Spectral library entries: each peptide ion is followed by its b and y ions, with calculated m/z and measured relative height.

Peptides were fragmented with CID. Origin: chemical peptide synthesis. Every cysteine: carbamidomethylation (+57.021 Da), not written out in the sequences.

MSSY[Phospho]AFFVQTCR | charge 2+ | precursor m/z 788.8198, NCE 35
335.150: 6 "y(2)"
436.197: 32 "y(3)"
549.141: 9 "b(4)"
564.256: 100 "y(4)"
620.179: 12 "b(5)"
636.268: 4 "y(9)++"
663.324: 71 "y(5)"
679.784: 17 "y(10)++"
723.300: 13 "y(11)++"
767.247: 30 "b(6)"
810.393: 80 "y(6)"
914.315: 17 "b(7)"
957.461: 47 "y(7)"
1013.384: 31 "b(8)"
1028.498: 25 "y(8)"
1141.442: 14 "b(9)"
1242.490: 3 "b(10)"
1271.528: 5 "y(9)"
1358.560: 4 "y(10)"
1402.521: 2 "b(11)"
1445.592: 2 "y(11)"

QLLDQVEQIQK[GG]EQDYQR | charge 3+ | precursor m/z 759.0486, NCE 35
242.150: 4 "b(2)"
303.178: 9 "y(2)"
355.234: 6 "b(3)"
466.241: 42 "y(3)"
470.261: 5 "b(4)"
540.757: 53 "y(7)++"
581.268: 58 "y(4)"
598.320: 4 "b(5)"
604.786: 25 "y(8)++"
661.328: 39 "y(9)++"
697.388: 4 "b(6)"
709.326: 45 "y(5)"
719.388: 4 "b(11)++"
725.358: 25 "y(10)++"
783.910: 2 "b(12)++"
789.879: 86 "y(11)++"
826.430: 3 "b(7)"
838.369: 48 "y(6)"
839.413: 100 "y(12)++"
847.939: 2 "b(13)++"
903.442: 31 "y(13)++"
905.453: 5 "b(14)++"
954.489: 4 "b(8)"
960.956: 47 "y(14)++"
986.984: 2 "b(15)++"
1017.498: 49 "y(15)++"
1051.013: 34 "b(16)++"
1067.573: 4 "b(9)"
1080.507: 21 "y(7)"
1195.632: 4 "b(10)"
1208.565: 11 "y(8)"
1321.650: 2 "y(9)"
1449.708: 1 "y(10)"

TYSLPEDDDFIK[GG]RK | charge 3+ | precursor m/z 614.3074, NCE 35
265.118: 12 "b(2)"
352.150: 3 "b(3)"
465.234: 2 "b(4)"
575.796: 1 "y(8)++"
640.318: 1 "y(9)++"
688.844: 100 "y(10)++"
745.386: 16 "y(11)++"
788.902: 45 "y(12)++"
805.504: 1 "y(5)"
870.434: 1 "y(13)++"

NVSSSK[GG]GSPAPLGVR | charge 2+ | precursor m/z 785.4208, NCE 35
274.187: 1 "y(2)"
301.151: 4 "b(3)"
331.209: 12 "y(3)"
355.221: 4 "y(7)++"
387.691: 4 "b(7)++"
388.183: 2 "b(4)"
398.737: 2 "y(8)++"
431.207: 3 "b(8)++"
444.293: 3 "y(4)"
475.215: 3 "b(5)"
479.733: 16 "b(9)++"
515.252: 1 "b(10)++"
541.346: 60 "y(5)"
548.317: 4 "y(10)++"
591.833: 7 "y(11)++"
612.383: 7 "y(6)"
620.320: 3 "b(12)++"
635.349: 24 "y(12)++"
678.865: 100 "y(13)++"
709.436: 94 "y(7)"
717.353: 18 "b(6)"
728.399: 59 "y(14)++"
774.374: 6 "b(7)"
796.468: 21 "y(8)"
853.489: 83 "y(9)"
861.406: 22 "b(8)"
958.459: 3 "b(9)"
1029.496: 22 "b(10)"
1095.627: 19 "y(10)"
1126.549: 3 "b(11)"
1182.659: 12 "y(11)"
1239.633: 7 "b(12)"
1269.691: 5 "y(12)"
1296.654: 3 "b(13)"
1356.723: 14 "y(13)"
1395.723: 12 "b(14)"

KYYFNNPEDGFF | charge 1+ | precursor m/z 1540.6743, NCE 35
602.297: 2 "b(4)"
711.298: 10 "y(6)"
716.340: 3 "b(5)"
825.341: 2 "y(7)"
830.383: 16 "b(6)"
927.436: 2 "b(7)"
1056.479: 9 "b(8)"
1086.453: 2 "y(9)"
1171.505: 100 "b(9)"
1228.527: 7 "b(10)"
1249.516: 5 "y(10)"
1375.595: 51 "b(11)"
1412.579: 4 "y(11)"

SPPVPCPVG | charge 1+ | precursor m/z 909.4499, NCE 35
272.160: 7 "y(3)"
381.213: 4 "b(4)"
432.191: 3 "y(4)"
529.244: 100 "y(5)"
628.312: 1 "y(6)"
638.297: 14 "b(6)"
725.365: 34 "y(7)"
735.349: 3 "b(7)"
822.418: 8 "y(8)"
834.418: 28 "b(8)"

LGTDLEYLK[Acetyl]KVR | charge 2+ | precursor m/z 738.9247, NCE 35
272.160: 5 "b(3)"
274.187: 14 "y(2)"
387.187: 12 "b(4)"
402.282: 25 "y(3)"
424.771: 7 "y(6)++"
489.293: 10 "y(7)++"
500.271: 6 "b(5)"
538.287: 2 "b(9)++"
545.835: 38 "y(8)++"
572.388: 40 "y(4)"
602.335: 2 "b(10)++"
603.348: 24 "y(9)++"
629.314: 10 "b(6)"
651.869: 4 "b(11)++"
653.872: 42 "y(10)++"
682.383: 41 "y(11)++"
685.472: 45 "y(5)"
792.377: 8 "b(7)"
848.535: 100 "y(6)"
905.461: 11 "b(8)"
977.578: 81 "y(7)"
1075.567: 8 "b(9)"
1090.662: 34 "y(8)"
1203.662: 6 "b(10)"
1205.689: 12 "y(9)"
1302.730: 23 "b(11)"
1306.737: 3 "y(10)"

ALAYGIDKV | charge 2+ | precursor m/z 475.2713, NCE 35
185.128: 43 "b(2)"
246.181: 7 "y(2)"
256.166: 41 "b(3)"
347.692: 2 "y(6)++"
361.208: 14 "y(3)"
383.211: 8 "y(7)++"
416.732: 96 "b(8)++"
419.229: 19 "b(4)"
439.753: 27 "y(8)++"
531.314: 47 "y(5)"
589.334: 14 "b(6)"
694.377: 45 "y(6)"
704.361: 11 "b(7)"
765.414: 100 "y(7)"
832.456: 40 "b(8)"